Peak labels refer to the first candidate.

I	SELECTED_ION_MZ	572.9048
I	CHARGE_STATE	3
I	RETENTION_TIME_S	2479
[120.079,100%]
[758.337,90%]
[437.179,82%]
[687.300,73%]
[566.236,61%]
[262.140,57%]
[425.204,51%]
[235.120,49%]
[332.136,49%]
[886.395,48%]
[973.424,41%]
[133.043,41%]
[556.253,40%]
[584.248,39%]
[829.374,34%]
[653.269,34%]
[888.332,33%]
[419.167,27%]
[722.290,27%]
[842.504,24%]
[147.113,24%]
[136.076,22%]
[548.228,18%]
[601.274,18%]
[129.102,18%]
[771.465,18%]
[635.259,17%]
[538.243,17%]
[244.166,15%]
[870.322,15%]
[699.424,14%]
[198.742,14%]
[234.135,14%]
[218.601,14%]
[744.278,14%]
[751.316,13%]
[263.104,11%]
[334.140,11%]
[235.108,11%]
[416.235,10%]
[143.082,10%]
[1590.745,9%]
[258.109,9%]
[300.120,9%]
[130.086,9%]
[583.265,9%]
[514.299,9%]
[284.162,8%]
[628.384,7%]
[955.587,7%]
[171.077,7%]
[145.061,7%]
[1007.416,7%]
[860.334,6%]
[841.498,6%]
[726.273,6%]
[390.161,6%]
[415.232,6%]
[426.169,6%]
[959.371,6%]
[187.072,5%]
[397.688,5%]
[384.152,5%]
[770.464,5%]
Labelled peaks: 147.11 y1, 262.14 y2, 425.20 y3, 687.30 y5, 758.34 y6, 829.37 y7, 886.40 y8, 973.42 y9, 235.12 b2, 437.18 b4, 584.25 b5, 744.28 b6, 888.33 b8, 959.37 b9, 129.10 y1-H2O, 130.09 y1-NH3, 332.14 b3-H2O, 419.17 b4-H2O, 566.24 b5-H2O, 726.27 b6-H2O, 870.32 b8-H2O, 556.25 a5, 860.33 a8, 143.08 int(AA), 145.06 int(SG), 187.07 int(AD), 235.11 int(SF), 258.11 int(AAD), 263.10 int(DF), 300.12 int(PDS), 334.14 int(ADF), 426.17 int(DFY), 133.04 imm. C(cam), 136.08 imm. Y
Peptide candidates: {"HPDSFC[Carbamidomethyl]SGAADFYDK": "99%"}
Calculated monoisotopic mass: 1715.6886 Da | Mass error: +2.3 ppm | Explained intensity: 69% | Bond coverage: 11 of 14 | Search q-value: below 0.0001 | Neutral mass: 1715.693 Da

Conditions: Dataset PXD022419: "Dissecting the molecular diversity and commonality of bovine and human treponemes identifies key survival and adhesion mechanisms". Sample conditions: organism: Treponema phagedenis; material: cell pellet. Proteins were proteolysed with trypsin. MS used: Q Exactive.